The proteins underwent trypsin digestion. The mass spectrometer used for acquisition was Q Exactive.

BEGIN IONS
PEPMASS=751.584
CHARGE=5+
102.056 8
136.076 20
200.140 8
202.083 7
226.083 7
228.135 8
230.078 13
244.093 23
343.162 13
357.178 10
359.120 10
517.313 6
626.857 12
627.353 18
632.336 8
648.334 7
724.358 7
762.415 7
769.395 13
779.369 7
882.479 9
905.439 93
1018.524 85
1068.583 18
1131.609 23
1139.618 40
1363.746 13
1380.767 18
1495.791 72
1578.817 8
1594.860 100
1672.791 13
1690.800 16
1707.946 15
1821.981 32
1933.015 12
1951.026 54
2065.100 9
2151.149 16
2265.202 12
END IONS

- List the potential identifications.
  LRIEDYDLLNDENSIENIVDQIASVIHDNQKK
ID confidence: high, 99%

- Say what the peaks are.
  102.06 = E immonium; 136.08 = Y immonium; 200.14 = internal-LN-CO; 202.08 = internal-NS; 226.08 = internal-EN-H2O; 228.14 = internal-LN; 230.08 = internal-ND; 244.09 = internal-EN; 343.16 = internal-LND; 357.18 = internal-IEN; 359.12 = internal-NDE; 517.31 = y4; 626.86 = y11++; 627.35 = b5; 632.34 = y5; 769.40 = y6; 882.48 = y7; 905.44 = b7; 1018.52 = b8; 1068.58 = y9; 1131.61 = b9; 1139.62 = y10; 1363.75 = y12-NH3; 1380.77 = y12; 1495.79 = y13; 1594.86 = y14; 1672.79 = b14-H2O; 1690.80 = b14; 1707.95 = y15; 1821.98 = y16; 1933.02 = y17-H2O; 1951.03 = y17; 2151.15 = y19; 2265.20 = y20

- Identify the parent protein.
  Deoxyadenosine/deoxycytidine kinase (dck, P37529), residues 186 to 217.

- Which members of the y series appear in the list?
  y4, y5, y6, y7, y9, y10, y11, y12, y13, y14, y15, y16, y17, y19 and y20.

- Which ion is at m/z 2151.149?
  The ion at m/z 2151.149 is y19, corresponding to the last 19 residues (SIENIVDQIASVIHDNQKK), charge 1+.